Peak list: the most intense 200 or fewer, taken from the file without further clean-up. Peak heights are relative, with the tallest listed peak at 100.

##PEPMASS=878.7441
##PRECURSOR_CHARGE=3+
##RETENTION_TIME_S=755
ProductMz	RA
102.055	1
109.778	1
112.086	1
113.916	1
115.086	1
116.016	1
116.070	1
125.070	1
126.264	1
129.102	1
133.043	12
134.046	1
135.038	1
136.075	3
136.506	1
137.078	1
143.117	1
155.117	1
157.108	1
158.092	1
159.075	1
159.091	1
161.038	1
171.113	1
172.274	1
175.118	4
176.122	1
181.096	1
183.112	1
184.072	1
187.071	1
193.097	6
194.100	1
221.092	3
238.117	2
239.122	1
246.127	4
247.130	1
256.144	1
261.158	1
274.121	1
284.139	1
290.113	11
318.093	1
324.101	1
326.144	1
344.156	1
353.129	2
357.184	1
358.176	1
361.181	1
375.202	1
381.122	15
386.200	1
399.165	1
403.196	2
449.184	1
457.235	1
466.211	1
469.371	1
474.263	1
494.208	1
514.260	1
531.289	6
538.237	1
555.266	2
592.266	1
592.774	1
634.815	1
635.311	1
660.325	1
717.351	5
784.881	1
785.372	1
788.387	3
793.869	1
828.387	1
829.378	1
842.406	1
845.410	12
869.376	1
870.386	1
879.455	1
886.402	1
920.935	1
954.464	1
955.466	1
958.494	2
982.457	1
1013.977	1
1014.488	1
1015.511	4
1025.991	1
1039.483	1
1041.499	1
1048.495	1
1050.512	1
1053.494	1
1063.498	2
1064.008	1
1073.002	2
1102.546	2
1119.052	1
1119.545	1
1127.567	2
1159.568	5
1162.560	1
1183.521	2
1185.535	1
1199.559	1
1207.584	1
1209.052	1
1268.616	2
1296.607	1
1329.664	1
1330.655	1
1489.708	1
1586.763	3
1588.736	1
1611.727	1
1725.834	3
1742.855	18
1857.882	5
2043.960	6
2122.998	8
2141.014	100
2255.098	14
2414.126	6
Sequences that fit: {"GYC[Carbamidomethyl]LPWDRPC[Carbamidomethyl]GLGSGLGAGEGLGER": "99%"}
Molecular formula: C112H172N34O36S2
Theoretical neutral mass: 2633.2115 Da
Precursor mass error: -0.4 ppm
Explained intensity: 79%
Backbone bonds with an ion: 21 of 24
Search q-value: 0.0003
Measured neutral mass: 2633.210 Da
Stretches of unproven order: G1-Y2, G11-L12, G23-E24
Assigned peaks:
immonium E 102.055
immonium R-NH3 112.086
immonium C(cam) 133.043
immonium C(cam) iso1 134.046
immonium Y 136.075
immonium Y iso1 137.078
int. GL-CO 143.117
y1-H2O 157.108
y1-NH3 158.092
int. GE-CO 159.075
immonium W 159.091
int. GL 171.113
y1 175.118
y1 iso1 176.122
y3++ 181.096
int. GE 187.071
a2 193.097
a2 iso1 194.100
b2 221.092
int. C[Carbamidomethyl]L-CO 246.127
int. C[Carbamidomethyl]L-CO iso1 247.130
int. PW-CO 256.144
int. C[Carbamidomethyl]L 274.121
int. PW 284.139
int. YC[Carbamidomethyl] 324.101
y3-NH3 344.156
a3 353.129
y3 361.181
b3 381.122
int. PWD 399.165
y4-NH3 457.235
a4 466.211
y4 474.263
b4 494.208
y5-NH3 514.260
y5 531.289
int. PWDR 555.266
y6 660.325
y7 717.351
y17-H2O++ 784.881
y17-NH3++ 785.372
y8 788.387
y9-NH3 828.387
y9 845.410
b16-H2O++ 886.402
y19-NH3++ 920.935
y10 958.494
y20-NH3++ 1013.977
y20-NH3++ iso1 1014.488
y11 1015.511
y12 1102.546
y13 1159.568
y15 1329.664
y16 1489.708
y17 1586.763
y18-NH3 1725.834
y18 1742.855
y19 1857.882
y20 2043.960
y21-H2O 2122.998
y21 2141.014
y23 2414.126

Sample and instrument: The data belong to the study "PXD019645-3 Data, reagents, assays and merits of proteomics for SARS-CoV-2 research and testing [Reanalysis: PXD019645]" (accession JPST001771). Experimental condition: material: cells. Digested with trypsin. The data come from Orbitrap Fusion Lumos.